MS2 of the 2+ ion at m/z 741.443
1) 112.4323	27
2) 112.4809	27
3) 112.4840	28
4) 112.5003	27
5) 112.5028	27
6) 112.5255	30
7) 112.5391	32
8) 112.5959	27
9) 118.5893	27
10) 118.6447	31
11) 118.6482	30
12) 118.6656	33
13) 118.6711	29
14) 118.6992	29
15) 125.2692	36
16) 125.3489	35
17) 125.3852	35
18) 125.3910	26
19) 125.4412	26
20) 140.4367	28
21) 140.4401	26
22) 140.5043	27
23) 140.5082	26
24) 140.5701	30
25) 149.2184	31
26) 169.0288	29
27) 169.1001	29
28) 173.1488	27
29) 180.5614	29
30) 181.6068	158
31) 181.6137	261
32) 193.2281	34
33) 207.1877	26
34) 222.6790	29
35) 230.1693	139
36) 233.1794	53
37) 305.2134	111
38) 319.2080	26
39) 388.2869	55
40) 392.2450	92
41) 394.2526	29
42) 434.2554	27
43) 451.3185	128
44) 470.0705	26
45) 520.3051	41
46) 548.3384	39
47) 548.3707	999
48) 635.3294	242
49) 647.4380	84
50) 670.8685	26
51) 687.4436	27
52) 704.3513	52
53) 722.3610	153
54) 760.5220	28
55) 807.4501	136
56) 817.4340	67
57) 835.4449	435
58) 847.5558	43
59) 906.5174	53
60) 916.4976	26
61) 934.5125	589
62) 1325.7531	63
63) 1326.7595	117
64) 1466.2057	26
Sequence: (tmtpro)-SQDSLVPK(tmtpro)
Reliability: 0.99
Modified residues: a TMTpro tag on the N-terminus and a TMTpro tag on K8; Elemental formula: C53[13C]14H114N12[15N]4O20; Calculated mass: 1480.8746 Da; Matched intensity: 62%; Protein match: Zinc finger protein 512B (ZNF512B, Q96KM6); Residues: 824-831; Protein's organism: Homo sapiens; Order not fixed by the main ion series: none
Annotated peaks: 305.2134 is tag ion | 392.2450 is b1 | 451.3185 is y1 | 520.3051 is b2 | 548.3707 is y2 | 635.3294 is b3 | 647.4380 is y3 | 704.3513 is b4-H2O | 722.3610 is b4 | 760.5220 is y4 | 807.4501 is a5 | 817.4340 is b5-H2O | 835.4449 is b5 | 847.5558 is y5 | 906.5174 is a6 | 916.4976 is b6-H2O | 934.5125 is b6

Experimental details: Organism of origin: Homo sapiens. Recorded for this sample: material: Merkel cell carcinoma cells. The protease used was trypsin. Run on Orbitrap Eclipse, fragmented with HCD.